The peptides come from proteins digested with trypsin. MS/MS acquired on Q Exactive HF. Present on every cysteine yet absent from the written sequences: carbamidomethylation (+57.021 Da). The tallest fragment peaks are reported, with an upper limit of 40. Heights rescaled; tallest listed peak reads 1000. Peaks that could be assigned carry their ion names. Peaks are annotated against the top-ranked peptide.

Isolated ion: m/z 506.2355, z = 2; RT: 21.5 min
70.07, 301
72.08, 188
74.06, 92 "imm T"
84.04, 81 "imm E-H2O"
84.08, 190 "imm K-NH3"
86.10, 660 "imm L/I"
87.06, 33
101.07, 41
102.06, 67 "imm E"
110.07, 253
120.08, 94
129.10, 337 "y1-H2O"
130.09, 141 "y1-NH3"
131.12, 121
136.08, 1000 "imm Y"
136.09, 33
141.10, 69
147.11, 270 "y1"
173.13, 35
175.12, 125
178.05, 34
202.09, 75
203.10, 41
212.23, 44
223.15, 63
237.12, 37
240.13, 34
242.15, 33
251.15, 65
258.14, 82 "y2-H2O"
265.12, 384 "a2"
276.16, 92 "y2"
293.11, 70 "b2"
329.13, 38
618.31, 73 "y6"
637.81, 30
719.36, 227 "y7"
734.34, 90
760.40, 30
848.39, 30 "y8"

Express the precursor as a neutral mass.
1010.456 Da, from (m/z − 1.00728) × 2.

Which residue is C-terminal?
It is lysine (K).

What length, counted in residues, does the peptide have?
The peptide is 9 residues long.

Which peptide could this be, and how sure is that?
YETGDGIEK [99%]